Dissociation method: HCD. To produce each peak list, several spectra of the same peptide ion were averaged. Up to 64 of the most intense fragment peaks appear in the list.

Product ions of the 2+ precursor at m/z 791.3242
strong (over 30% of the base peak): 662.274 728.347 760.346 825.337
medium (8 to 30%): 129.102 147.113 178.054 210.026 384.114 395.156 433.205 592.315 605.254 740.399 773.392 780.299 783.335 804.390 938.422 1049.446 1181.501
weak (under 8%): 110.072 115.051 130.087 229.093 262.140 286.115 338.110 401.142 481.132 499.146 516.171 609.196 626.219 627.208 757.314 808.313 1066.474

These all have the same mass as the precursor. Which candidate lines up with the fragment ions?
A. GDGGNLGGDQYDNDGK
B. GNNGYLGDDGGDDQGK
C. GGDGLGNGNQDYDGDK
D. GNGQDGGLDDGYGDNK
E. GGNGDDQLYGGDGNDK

Selected: E, GGNGDDQLYGGDGNDK. The b and y ions that match come to 4 for A, 2 for B, 3 for C, 3 for D and 15 for E.

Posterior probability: 99%
Annotated peaks: 115.051 = b2 | 129.102 = y1-H2O | 130.087 = y1-NH3 | 147.113 = y1 | 229.093 = b3 | 262.140 = y2 | 286.115 = b4 | 384.114 = b5-NH3 | 401.142 = b5 | 433.205 = y4 | 499.146 = b6-NH3 | 516.171 = b6 | 605.254 = y6 | 626.219 = b7-H2O | 662.274 = y7 | 757.314 = b8 | 808.313 = y8-NH3 | 825.337 = y8 | 938.422 = y9 | 1049.446 = y10-NH3 | 1066.474 = y10 | 1181.501 = y11